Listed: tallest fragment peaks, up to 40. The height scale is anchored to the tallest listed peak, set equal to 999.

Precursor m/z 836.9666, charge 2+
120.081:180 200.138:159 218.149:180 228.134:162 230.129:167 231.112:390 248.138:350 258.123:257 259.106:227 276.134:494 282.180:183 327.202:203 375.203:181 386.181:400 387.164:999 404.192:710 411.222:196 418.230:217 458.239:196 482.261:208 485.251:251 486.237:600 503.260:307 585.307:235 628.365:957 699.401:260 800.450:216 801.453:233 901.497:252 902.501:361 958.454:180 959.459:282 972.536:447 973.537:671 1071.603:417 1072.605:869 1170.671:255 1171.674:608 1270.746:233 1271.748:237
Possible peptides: {"QFQVVVATTAPLAEAK": "confident, 99%"}
PTMs: none; Calculated monoisotopic mass: 1671.9196 Da; Precursor error: -0.6 ppm; Share of listed intensity explained: 68%; Cleavages seen: 11 of 15; Protein: E1 ubiquitin-activating enzyme (CHLRE_09g386400v5, A8J1C1); Location: 144-159; Species: Chlamydomonas reinhardtii; Residues whose order the peaks leave open: Q1-F2, P11-L12, A13-E14, A15-K16
Ion assignments: {"387.164": "b3-NH3", "628.365": "y6", "404.192": "b3", "486.237": "b4-NH3", "276.134": "b2", "972.536": "y10", "1071.603": "y11", "386.181": "b3-H2O", "248.138": "a2", "503.260": "b4", "699.401": "y7", "258.123": "b2-H2O", "1170.671": "y12", "901.497": "y9", "485.251": "b4-H2O", "585.307": "b5-NH3", "259.106": "b2-NH3", "418.230": "y4", "800.450": "y8", "482.261": "int PLAEA", "327.202": "int QVV", "411.222": "int PLAE", "282.180": "int APL", "375.203": "int FQV", "120.081": "imm F", "218.149": "y2", "228.134": "int QV", "200.138": "y2-H2O"}

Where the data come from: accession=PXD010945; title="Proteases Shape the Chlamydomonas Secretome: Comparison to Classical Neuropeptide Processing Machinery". Organism of origin: Chlamydomonas reinhardtii. Experimental condition: material: soluble secretome of mating gametes; extract: SDS-PAGE gel slice, tryptic digest. Proteins were cut into peptides with trypsin. The instrument in this experiment was Orbitrap Fusion.